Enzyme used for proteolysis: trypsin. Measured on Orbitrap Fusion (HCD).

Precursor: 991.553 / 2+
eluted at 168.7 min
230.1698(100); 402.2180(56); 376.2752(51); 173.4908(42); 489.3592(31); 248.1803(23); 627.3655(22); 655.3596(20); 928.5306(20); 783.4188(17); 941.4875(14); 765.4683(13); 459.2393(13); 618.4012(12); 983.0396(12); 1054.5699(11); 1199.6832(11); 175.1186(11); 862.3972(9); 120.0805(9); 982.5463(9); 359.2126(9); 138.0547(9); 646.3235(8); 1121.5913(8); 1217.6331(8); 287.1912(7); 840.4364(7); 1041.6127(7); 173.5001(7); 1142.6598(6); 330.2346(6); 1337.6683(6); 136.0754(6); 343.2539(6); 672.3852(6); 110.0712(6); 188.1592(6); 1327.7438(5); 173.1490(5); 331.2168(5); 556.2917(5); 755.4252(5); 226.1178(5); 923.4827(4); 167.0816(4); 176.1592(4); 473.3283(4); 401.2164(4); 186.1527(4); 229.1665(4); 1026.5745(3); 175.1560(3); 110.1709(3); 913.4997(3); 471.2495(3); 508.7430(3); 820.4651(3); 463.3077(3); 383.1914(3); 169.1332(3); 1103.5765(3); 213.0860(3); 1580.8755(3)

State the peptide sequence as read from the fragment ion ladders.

The precursor at m/z 991.553, charge 2+, has a neutral mass of 1981.091 Da.

y-ion series, C-terminus onward, starting at 19.018 (water plus a proton):
y1 376.2752: +357.2574 = K(+229.16)
y2 489.3592: +113.0840 = L/I
y3 618.4012: +129.0420 = E
y4 765.4683: +147.0671 = F
y5 928.5306: +163.0623 = Y
y6 1041.6127: +113.0821 = L/I
y7 1142.6598: +101.0471 = T
y8 1199.6832: +57.0234 = G
y9 1327.7438: +128.0606 = Q
y ion 1580.8755: +253.1317 = a gap of unknown composition
How far from the last y ion to MH+? 401.22 = possibly D + G, after taking off the terminal +229.16 (order not shown)

b ladder from the N-terminus, baseline proton = 1.007:
b1 287.1912: +286.1839 = G with the terminal +229.16
b2 402.2180: +115.0268 = D
b3 459.2393: +57.0213 = G
b4 556.2917: +97.0524 = P
b5 655.3596: +99.0679 = V
b6 783.4188: +128.0592 = Q
b7 840.4364: +57.0176 = G
b8 941.4875: +101.0511 = T
b9 1054.5699: +113.0824 = L/I
b10 1217.6331: +163.0632 = Y

The peptide (tmt)-GDGPVQGTIYFELK(tmt) is the match, with a theoretical mass of 1981.093 Da. Caveat: nothing in these steps tells L from I.

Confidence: 99%
Labelled peaks: {"230.1698": "whole tag", "402.2180": "b2", "376.2752": "y1", "489.3592": "y2", "627.3655": "a5", "655.3596": "b5", "928.5306": "y5", "783.4188": "b6", "941.4875": "b8", "765.4683": "y4", "459.2393": "b3", "618.4012": "y3", "983.0396": "parent-NH3++", "1054.5699": "b9", "1199.6832": "y8", "120.0805": "imm. F", "982.5463": "parent-H2O++", "1217.6331": "b10", "287.1912": "b1", "840.4364": "b7", "1041.6127": "y6", "1142.6598": "y7", "136.0754": "imm. Y", "1327.7438": "y9", "556.2917": "b4", "755.4252": "a6", "923.4827": "b8-H2O", "1026.5745": "a9", "1580.8755": "y12"}